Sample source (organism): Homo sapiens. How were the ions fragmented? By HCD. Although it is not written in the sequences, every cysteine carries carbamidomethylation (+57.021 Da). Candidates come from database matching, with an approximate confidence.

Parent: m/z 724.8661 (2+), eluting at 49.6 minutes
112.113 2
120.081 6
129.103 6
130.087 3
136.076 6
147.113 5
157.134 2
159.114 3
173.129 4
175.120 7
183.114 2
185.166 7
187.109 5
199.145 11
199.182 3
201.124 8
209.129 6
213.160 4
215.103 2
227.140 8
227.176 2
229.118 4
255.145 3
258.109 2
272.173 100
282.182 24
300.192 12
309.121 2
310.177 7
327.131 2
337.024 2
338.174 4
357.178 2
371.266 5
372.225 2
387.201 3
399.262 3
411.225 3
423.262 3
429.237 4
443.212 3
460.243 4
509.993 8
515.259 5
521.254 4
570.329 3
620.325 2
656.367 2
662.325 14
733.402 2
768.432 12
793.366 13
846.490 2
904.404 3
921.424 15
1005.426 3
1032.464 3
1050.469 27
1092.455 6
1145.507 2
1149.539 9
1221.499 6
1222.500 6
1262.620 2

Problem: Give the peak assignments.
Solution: 175.120 -> y1, 272.173 -> y2, 387.201 -> y3, 515.259 -> y4, 662.325 -> y5, 793.366 -> y6, 921.424 -> y7, 1050.469 -> y8, 1149.539 -> y9, 1262.620 -> y10, 187.109 -> b2, 300.192 -> b3, 399.262 -> b4, 656.367 -> b6, 255.145 -> y2-NH3, 904.404 -> y7-NH3, 1032.464 -> y8-H2O, 282.182 -> b3-H2O, 159.114 -> a2, 371.266 -> a4, 173.129 -> int SL-CO, 183.114 -> int SL-H2O, 185.166 -> int LV-CO, 201.124 -> int SL, 213.160 -> int LV, 229.118 -> int VE, 258.109 -> int EQ, 357.178 -> int VEQ, 429.237 -> int SLVE, 120.081 -> immonium F

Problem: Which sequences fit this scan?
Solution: VSLVEQMFQDPR [firm]

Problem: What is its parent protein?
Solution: Histidine--tRNA ligase, mitochondrial (HARS2, P49590), residues 278 to 289.

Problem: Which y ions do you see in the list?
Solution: y1, y2, y3, y4, y5, y6, y7, y8, y9 and y10.

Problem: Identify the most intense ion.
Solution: Ion y2 is the peak at m/z 272.173: the last 2 residues (PR), charge 1+.

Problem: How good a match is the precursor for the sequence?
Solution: The theoretical m/z is 724.8638, which gives an error of +3.2 ppm.